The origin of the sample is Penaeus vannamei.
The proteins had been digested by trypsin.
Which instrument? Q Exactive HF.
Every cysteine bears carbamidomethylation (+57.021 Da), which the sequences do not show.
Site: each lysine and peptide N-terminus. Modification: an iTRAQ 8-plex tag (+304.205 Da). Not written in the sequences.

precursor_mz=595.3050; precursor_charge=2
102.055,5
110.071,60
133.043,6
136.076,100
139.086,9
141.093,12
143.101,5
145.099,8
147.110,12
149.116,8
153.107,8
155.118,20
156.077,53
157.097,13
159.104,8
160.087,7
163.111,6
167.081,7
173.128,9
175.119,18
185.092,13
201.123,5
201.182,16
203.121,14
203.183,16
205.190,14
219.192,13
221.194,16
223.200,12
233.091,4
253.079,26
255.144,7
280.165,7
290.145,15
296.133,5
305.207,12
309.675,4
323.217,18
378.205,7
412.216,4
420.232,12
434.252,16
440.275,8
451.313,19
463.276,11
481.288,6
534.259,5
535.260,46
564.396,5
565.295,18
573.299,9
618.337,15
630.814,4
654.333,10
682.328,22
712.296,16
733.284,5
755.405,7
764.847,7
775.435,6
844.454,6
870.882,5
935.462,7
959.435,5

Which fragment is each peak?
156.077 -> y1+, 255.144 -> y2+, 434.252 -> b1+, 565.295 -> b2+, 775.435 -> b4+, 935.462 -> b5+, 102.055 -> imm E, 110.071 -> imm H, 133.043 -> imm C(cam)

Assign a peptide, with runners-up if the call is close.
#1 EMPLCVH, 98%

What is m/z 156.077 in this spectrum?
That's y1+ at m/z 156.077, in other words the last residue (H), charge 1+.